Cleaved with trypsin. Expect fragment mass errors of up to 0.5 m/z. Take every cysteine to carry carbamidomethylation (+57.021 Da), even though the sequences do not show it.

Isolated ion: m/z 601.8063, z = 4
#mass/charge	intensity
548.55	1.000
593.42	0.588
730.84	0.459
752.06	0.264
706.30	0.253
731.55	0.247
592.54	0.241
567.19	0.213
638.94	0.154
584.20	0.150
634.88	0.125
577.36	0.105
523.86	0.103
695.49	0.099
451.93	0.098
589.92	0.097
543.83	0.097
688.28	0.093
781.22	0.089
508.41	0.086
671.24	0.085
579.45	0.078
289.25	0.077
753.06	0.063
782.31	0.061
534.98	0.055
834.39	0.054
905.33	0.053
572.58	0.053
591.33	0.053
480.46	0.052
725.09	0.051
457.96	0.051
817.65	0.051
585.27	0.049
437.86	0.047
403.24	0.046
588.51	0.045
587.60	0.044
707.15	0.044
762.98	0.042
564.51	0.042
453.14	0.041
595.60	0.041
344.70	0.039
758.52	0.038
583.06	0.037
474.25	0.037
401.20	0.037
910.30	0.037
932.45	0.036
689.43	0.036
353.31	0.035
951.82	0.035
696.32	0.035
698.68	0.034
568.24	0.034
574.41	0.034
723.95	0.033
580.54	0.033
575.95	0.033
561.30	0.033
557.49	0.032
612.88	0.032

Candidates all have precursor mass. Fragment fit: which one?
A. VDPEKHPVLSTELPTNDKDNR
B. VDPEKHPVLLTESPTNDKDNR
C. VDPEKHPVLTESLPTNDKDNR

It is B, VDPEKHPVLLTESPTNDKDNR. Matches (b and y ions) = 15 for A, 19 for B and 15 for C.

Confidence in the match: 99%
Fragment matches: 289.25 y2; 451.93 b8^2; 508.41 b9^2; 523.86 y9^2; 548.55 b15^3; 567.19 y15^3; 638.94 y11^2; 688.28 b6-H2O; 689.43 b6-H2O isotope; 695.49 y12^2; 706.30 b6; 707.15 b6 isotope; 730.84 y19^3; 752.06 y13^2